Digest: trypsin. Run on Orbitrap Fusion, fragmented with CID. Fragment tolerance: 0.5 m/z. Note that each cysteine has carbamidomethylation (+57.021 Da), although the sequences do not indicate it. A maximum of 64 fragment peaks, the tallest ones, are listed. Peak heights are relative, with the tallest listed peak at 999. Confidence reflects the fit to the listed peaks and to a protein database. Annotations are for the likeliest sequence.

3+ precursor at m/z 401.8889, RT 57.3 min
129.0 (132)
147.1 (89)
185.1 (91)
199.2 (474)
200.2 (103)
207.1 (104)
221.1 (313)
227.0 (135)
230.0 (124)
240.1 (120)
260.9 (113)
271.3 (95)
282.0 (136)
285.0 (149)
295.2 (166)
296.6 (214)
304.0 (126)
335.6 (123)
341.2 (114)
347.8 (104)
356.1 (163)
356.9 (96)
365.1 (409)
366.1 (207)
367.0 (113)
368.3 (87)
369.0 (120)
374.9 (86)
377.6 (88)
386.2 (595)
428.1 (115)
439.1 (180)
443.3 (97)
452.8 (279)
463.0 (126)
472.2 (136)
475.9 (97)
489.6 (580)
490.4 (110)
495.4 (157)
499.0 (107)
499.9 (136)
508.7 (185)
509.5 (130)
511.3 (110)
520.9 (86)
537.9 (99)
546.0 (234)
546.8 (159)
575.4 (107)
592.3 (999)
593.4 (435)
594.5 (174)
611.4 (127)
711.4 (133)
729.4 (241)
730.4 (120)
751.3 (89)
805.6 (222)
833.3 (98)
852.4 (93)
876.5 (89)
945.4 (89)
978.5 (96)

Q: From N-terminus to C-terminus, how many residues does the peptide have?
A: 10 residues long.

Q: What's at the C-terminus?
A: It is lysine (K).

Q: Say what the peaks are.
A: 147.1 [y1]; 495.4 [y4]; 592.3 [y5]; 296.6 [y5^2+]; 729.4 [y6]; 365.1 [y6^2+]; 876.5 [y7]; 439.1 [y7^2+]; 489.6 [y8^2+]; 546.0 [y9^2+]; 472.2 [b8^2+]; 199.2 [a2]; 593.4 [y5 13C]; 730.4 [y6 13C]

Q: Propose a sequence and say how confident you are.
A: LITFHPSFNK (99%)

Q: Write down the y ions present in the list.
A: y1, y4, y5, y6, y7, y8 and y9.

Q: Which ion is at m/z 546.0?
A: Peak at m/z 546.0, assigned y9^2+: the last 9 residues (ITFHPSFNK), charge 2+.